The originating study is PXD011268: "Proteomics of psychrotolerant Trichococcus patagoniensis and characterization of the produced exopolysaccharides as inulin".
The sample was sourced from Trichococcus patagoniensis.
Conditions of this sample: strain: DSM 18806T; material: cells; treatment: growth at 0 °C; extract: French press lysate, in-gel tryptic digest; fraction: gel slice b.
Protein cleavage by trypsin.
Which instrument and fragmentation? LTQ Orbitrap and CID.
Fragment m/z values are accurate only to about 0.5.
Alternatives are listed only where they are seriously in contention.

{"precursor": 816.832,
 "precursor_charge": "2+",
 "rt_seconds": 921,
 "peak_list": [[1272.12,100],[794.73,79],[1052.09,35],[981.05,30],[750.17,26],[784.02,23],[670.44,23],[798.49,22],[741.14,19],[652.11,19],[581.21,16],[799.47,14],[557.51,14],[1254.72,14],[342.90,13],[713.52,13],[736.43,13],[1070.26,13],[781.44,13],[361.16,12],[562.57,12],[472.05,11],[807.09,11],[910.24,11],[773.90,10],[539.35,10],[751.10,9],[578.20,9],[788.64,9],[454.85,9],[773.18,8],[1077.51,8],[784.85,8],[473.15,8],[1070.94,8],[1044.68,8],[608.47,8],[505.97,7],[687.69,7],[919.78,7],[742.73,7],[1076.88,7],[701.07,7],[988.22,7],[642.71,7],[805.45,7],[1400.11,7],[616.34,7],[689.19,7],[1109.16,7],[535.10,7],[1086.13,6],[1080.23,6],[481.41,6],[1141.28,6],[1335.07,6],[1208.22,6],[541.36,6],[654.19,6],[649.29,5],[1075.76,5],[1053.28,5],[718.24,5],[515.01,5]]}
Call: M[+15.9949]SEQAC[+57.0215]EEAGYKVD
Probability correct: 99%
PTMs: oxidation on M1 and carbamidomethylation on C6
Calculated mass: 1631.6443 Da
Explained intensity: 36%
Cleavages seen: 9 of 13
Organism: Trichococcus patagoniensis
Specificity: one end was not made by the enzyme
Stretches of unproven order: M1-Q4, K12-V13
Fragment annotation: 361.16 = y3; 581.21 = y5; 652.11 = y6; 781.44 = y7; 910.24 = y8; 1070.26 = y9; 1141.28 = y10; 981.05 = b8; 1052.09 = b9; 1109.16 = b10; 1272.12 = b11; 750.17 = b13^2; 505.97 = y4-18; 535.10 = a5